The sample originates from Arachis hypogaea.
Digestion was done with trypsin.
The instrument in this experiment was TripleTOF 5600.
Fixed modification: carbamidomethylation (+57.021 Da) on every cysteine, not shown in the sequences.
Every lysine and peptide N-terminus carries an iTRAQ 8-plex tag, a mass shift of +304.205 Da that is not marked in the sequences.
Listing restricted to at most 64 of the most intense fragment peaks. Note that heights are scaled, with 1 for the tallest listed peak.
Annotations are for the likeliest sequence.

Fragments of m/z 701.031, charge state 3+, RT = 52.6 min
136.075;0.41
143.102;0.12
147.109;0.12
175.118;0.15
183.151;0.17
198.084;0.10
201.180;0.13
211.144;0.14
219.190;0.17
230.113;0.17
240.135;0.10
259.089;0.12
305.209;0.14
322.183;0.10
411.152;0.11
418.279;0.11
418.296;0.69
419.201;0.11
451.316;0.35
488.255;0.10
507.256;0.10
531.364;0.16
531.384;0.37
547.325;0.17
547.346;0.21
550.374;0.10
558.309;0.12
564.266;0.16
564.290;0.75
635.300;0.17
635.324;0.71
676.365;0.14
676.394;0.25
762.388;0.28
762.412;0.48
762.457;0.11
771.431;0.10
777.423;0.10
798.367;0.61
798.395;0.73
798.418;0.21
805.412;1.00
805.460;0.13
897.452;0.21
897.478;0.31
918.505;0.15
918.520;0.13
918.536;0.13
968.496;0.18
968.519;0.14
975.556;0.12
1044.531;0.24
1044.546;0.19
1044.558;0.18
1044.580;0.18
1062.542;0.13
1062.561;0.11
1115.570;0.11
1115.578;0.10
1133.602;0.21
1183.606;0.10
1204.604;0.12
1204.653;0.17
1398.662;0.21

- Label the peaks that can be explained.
  immonium Y 136.08; y1 175.12; internal-SAA 230.11; y2 322.18; b1 418.30; y3-NH3 419.20; b2 547.35; y5 564.29; y6 635.32; b3 676.39; y7 798.40; b4 805.41; y8 897.45; b5 918.51; y9 968.50; b7-H2O 1044.55; b7 1062.56; b8-H2O 1115.58; b8 1133.60; y12 1183.61; b9 1204.65

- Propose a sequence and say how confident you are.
  IEEELGSAAVYAGANFR - 0.99